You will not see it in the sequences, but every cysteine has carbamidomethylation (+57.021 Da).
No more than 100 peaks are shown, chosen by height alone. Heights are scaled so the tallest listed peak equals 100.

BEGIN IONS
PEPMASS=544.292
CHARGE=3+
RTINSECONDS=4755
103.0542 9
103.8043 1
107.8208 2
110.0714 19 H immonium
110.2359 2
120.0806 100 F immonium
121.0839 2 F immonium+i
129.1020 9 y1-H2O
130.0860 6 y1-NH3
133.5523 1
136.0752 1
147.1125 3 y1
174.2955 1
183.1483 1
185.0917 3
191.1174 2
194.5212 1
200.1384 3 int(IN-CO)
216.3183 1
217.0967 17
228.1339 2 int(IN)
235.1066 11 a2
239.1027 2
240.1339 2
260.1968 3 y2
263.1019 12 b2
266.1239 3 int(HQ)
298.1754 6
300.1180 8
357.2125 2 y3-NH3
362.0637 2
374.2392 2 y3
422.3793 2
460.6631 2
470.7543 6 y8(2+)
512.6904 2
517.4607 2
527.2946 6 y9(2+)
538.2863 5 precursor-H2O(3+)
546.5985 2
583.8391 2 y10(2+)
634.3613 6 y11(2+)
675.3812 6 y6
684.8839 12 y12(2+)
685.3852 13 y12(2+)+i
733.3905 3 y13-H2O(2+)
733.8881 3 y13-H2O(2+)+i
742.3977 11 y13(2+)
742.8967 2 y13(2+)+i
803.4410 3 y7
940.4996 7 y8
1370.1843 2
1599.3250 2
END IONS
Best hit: FDTTIIHQGMINLK [99%]
Modified residues: none; Molecular formula: C73H119N19O21S; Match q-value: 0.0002; Protein: Vitellogenin domain-containing protein (Bm14109, A0A4E9FEZ1); Position in protein: 1119-1132; Species: Brugia malayi; Neutral mass: 1629.854 Da; Order not shown by the fragments: G9-I11

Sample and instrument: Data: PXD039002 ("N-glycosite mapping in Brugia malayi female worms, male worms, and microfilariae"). Biological source: Brugia malayi. The sample: material: whole worms; time: adult female; treatment: PNGase F deglycosylation in 18O water; extract: total tryptic peptides (no enrichment). Peptides were generated by digestion with trypsin. The fragmentation method was HCD, and the measurements were made on Q Exactive.